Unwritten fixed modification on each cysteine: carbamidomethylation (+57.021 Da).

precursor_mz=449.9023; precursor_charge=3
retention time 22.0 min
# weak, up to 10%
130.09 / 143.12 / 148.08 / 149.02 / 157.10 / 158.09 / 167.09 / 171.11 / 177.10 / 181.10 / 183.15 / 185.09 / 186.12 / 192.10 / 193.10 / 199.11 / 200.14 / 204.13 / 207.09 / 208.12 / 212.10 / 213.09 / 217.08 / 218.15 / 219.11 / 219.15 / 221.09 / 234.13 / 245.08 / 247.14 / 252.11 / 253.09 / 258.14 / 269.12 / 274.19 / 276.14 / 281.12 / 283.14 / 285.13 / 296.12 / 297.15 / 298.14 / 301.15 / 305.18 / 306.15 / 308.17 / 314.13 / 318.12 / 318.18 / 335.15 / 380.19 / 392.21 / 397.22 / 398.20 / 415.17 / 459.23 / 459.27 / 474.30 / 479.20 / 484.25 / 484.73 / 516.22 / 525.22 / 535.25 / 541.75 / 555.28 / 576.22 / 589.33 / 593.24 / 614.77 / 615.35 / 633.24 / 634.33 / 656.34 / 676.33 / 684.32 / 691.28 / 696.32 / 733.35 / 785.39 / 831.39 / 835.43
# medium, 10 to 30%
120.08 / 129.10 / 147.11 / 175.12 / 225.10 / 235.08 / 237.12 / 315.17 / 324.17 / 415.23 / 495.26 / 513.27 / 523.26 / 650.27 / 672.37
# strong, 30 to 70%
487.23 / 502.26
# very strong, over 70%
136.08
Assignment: KADPTYGISPNGK
Certainty: 0.99
Runners-up: n/a
PTMs: none | Theoretical neutral mass: 1346.6830 Da | Bond coverage: 10 of 12 | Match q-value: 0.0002 | Protein's organism: Saccharomyces cerevisiae | Neutral mass: 1346.685 Da | Residues the ladder does not order: K1-A2, P4-T5
Peak annotations: 129.10 y1-H2O+, 130.09 y1-NH3+, 136.08 imm. Y, 143.12 internal-GI-CO, 147.11 y1+, 157.10 internal-SP-CO, 171.11 internal-GI, 181.10 internal-PT-H2O, 185.09 internal-SP, 186.12 y2-H2O+, 193.10 internal-YG-CO, 199.11 internal-PT, 200.14 b2+, 204.13 y2+, 208.12 y4++, 212.10 internal-PN, 213.09 internal-DP, 221.09 internal-YG, 258.14 internal-GIS, 269.12 internal-PNG, 296.12 internal-DPT-H2O, 297.15 b3-H2O+, 298.14 b3-NH3+, 301.15 y3-NH3+, 314.13 internal-DPT, 315.17 b3+, 318.18 y3+, 397.22 y4-H2O+, 398.20 y4-NH3+, 415.23 y4+, 484.25 y5-H2O+, 495.26 b5-H2O+, 502.26 y5+, 513.27 b5+, 615.35 y6+, 672.37 y7+, 676.33 b6+, 733.35 b7+, 835.43 y8+
Another precursor seems to contribute: HSVYPLGNGSCR (3+, m/z 449.55): 175.12 y1+, 225.10 b2+, 324.17 b3+, 335.15 y2+, 479.20 y4+, 487.23 b4+, 593.24 y5+, 650.27 y6+

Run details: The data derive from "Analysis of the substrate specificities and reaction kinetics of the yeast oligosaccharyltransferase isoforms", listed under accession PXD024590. Species: Saccharomyces cerevisiae. Sample conditions: strain: BY4742 derivative; material: purified oligosaccharyltransferase complex; genotype: OST3 complex only (ost6 deletion, OST3 overexpression, OST4-1D4 tag); extract: tryptic peptides, EndoH deglycosylated. Digestion: trypsin. Which instrument and fragmentation? Q Exactive and HCD.